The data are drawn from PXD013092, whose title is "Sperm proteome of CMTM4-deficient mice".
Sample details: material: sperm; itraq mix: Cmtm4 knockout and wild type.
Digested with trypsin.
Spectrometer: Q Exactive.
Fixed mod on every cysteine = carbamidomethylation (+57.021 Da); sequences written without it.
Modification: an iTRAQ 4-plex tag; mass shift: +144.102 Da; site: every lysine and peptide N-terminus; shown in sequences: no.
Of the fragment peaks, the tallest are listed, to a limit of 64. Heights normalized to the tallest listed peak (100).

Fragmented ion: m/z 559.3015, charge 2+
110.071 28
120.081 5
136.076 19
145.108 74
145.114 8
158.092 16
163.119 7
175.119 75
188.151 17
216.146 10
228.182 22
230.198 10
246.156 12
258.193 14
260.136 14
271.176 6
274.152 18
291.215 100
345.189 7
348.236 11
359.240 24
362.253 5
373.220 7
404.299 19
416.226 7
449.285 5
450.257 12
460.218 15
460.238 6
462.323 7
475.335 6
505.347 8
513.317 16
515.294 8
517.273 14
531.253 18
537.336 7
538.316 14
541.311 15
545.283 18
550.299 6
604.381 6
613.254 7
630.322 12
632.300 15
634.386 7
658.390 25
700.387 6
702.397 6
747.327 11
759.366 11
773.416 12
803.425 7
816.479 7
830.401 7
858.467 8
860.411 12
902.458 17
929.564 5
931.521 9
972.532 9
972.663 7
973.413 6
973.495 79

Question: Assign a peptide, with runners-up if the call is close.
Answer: AEDAVEAIR [almost certain]

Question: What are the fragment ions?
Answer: {"intact tag": 145.108, "y1-17": 158.092, "y1": 175.119, "a1": 188.151, "b1": 216.146, "y2-17": 271.176, "b2": 345.189, "y3": 359.240, "b3": 460.218, "b4": 531.253, "precursor-18^2+": 550.299, "b5": 630.322, "y6": 658.390, "b6": 759.366, "y7": 773.416, "b7": 830.401, "y8": 902.458}

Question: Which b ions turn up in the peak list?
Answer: b1, b2, b3, b4, b5, b6 and b7.

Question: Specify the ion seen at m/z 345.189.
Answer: m/z 345.189 represents b2, namely the first 2 residues (AE), charge 1+.

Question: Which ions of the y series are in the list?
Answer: y1, y3, y6, y7 and y8.